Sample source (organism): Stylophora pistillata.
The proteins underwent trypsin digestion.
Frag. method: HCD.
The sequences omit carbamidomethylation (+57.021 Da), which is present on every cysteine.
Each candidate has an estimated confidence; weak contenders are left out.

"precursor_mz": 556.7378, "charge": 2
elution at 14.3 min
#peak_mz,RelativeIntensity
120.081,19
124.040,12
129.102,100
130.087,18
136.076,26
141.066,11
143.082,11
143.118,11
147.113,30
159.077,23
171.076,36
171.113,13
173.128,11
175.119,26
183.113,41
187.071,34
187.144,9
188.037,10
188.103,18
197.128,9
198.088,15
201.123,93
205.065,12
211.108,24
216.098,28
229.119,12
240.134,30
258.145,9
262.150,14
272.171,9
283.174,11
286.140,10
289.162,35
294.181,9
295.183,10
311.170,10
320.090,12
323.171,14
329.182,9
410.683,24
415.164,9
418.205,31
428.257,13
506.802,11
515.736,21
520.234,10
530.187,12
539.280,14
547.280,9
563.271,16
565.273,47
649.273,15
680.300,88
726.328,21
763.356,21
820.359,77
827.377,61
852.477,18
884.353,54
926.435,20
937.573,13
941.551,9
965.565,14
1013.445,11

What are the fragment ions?
- 201.12: a2
- 680.30: y5
- 820.36: y7-CH4SO
- 884.35: y7
- 565.27: y4
- 289.16: y2
- 418.21: y3
- 175.12: y1
- 211.11: b2-H2O
- 120.08: immonium F
- 320.09: internal GM[Oxidation]D
- 530.19: b5-H2O
- 229.12: b2
- 286.14: b3
- 258.15: a3
- 415.16: b4-H2O

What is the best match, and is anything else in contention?
EVGM[Oxidation]DFENR (confident, 99%)

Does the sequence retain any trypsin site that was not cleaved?
The peptide contains none.

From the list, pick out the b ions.
b2 and b3.

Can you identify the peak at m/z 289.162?
That peak, m/z 289.162, is y2: the last 2 residues (NR), charge 1+.